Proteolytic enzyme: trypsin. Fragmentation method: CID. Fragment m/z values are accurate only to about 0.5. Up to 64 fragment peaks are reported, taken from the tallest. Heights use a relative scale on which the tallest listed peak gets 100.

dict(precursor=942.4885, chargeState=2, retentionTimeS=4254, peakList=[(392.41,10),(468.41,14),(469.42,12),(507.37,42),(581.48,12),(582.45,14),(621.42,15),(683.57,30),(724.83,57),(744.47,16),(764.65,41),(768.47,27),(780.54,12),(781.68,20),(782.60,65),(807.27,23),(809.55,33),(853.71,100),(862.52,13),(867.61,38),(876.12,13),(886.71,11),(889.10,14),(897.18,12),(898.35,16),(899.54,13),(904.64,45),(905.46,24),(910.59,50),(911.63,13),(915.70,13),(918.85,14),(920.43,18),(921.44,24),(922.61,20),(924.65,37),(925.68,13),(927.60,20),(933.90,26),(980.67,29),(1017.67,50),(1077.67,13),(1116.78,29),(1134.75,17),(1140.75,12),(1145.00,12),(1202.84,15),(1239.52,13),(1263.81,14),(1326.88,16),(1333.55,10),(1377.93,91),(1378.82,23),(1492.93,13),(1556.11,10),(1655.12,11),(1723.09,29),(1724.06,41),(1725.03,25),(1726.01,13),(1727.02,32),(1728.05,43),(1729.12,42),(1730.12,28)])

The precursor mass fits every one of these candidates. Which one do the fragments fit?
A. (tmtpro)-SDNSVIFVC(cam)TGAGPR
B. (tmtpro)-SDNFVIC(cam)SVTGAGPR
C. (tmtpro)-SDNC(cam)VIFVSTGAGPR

Candidate B, (tmtpro)-SDNFVIC(cam)SVTGAGPR. Matching b and y ions: 11 for A, 16 for B and 12 for C.

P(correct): 0.99
Matched peaks:
b1+ 392.41
b2+ 507.37
b3+ 621.42
y8+ 744.47
b4+ 768.47
b5+ 867.61
y9+ 904.64
y9+ isotope 905.46
precursor-H2O++ 933.90
b6+ 980.67
y10+ 1017.67
y11+ 1116.78
b7+ 1140.75
y12+ 1263.81
b9+ 1326.88
y13+ 1377.93
y13+ isotope 1378.82
y14+ 1492.93